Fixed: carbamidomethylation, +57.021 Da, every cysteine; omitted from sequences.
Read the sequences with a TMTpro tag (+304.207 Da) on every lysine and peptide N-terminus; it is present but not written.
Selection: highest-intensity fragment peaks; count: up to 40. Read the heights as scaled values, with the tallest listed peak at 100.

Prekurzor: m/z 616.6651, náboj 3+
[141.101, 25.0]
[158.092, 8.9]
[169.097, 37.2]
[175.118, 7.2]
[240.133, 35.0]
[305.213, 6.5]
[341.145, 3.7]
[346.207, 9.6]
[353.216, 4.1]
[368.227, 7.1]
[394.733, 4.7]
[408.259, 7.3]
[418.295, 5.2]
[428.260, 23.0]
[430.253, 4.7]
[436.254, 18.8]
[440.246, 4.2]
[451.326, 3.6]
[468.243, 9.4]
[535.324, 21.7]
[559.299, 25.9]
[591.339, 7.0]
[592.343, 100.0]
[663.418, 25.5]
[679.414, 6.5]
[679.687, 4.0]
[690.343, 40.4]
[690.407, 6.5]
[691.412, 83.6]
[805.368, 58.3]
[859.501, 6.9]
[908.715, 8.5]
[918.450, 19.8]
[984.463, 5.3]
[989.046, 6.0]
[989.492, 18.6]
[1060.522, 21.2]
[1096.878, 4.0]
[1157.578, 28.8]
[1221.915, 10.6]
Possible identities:
#1 MVGVPAALDMMLT(-18.01)GR (prob. 0.80)
Precursor neutral mass: 1846.973 Da
Fragment assignments:
ion	m/z
PA-CO internal	141.10
y3^2	158.09
PA internal	169.10
y1	175.12
PAA internal	240.13
cleaved tag	305.21
VGVP internal	353.22
a1	408.26
y4	428.26
b1	436.25
PAALD internal	468.24
b2	535.32
y5	559.30
b3	592.34
a4	663.42
y6	690.34
b4	691.41
y7	805.37
b6	859.50
y8	918.45
y9	989.49
y10	1060.52
y11	1157.58

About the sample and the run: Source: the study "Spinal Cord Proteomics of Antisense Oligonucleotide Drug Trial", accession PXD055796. The origin of the sample is Homo sapiens. Sample details: run type: fraction series; material: spinal cord tissue; extract: high-pH reversed-phase peptide fraction; fraction: 28. Protein digestion was performed with trypsin. Acquisition details: instrument Orbitrap Astral, fragmentation HCD.